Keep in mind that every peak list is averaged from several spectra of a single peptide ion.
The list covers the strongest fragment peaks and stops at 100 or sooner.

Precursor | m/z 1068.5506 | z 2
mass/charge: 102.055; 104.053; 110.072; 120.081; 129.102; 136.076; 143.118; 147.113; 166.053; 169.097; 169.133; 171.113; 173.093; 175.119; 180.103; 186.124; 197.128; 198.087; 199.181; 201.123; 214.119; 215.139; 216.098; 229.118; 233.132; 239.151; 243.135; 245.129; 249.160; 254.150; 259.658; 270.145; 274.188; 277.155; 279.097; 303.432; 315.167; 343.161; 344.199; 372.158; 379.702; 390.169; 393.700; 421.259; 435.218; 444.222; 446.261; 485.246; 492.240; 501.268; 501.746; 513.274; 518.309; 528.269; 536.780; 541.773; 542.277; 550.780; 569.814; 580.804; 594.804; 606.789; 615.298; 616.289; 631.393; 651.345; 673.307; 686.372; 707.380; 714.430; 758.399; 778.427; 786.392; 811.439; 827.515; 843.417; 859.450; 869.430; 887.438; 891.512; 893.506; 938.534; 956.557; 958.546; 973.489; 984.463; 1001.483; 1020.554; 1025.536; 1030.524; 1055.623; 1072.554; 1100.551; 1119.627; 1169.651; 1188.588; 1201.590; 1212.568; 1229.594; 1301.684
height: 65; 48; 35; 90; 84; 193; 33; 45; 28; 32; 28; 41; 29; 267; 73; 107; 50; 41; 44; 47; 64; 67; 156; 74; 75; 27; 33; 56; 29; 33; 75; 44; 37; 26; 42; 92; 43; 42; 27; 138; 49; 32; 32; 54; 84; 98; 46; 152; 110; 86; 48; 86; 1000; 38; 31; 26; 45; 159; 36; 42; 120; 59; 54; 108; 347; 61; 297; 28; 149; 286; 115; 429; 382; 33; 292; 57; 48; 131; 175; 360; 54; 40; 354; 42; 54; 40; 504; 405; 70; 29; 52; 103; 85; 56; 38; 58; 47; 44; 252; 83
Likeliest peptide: VRNDMGLTNVEIM[+15.9949]IP[+15.9949]FVR
Match confidence: 0.65
Other contenders: VRNDM[+15.9949]GLTNVEIM[+15.9949]IPFVR (confidence 0.35)
These differ only in where the modification sits.
Source protein: Phosphoenolpyruvate synthase (ppsA, P23538) | Position in protein: 632-649
Peak assignments (top candidate):
b_9 1001.483
b_7 786.392
b_6 673.307
y_1 175.119
b_11 1229.594
b_8 887.438
b_10²⁺ 550.780
b_4 485.246
int EIM[+15.9949]-H2O 372.158
b_8-H2O 869.430
a_7 758.399
b_9-H2O²⁺ 492.240
b_5 616.289
a_10 1072.554
imm(F) 120.081
b_10 1100.551
imm(E) 102.055
b_11-NH3²⁺ 606.789
b_11²⁺ 615.298
a_9 973.489
y_3 421.259
a_8 859.450
imm(M) 104.053
a_11 1201.590
b_11-NH3 1212.568
int TNV 315.167
int NVE 343.161
b_9-NH3 984.463
y_2 274.188
int EIM[+15.9949] 390.169
b_2-NH3 239.151
b_10-H2O²⁺ 541.773

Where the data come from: The sample was obtained from Escherichia coli. The data were collected using HCD fragmentation.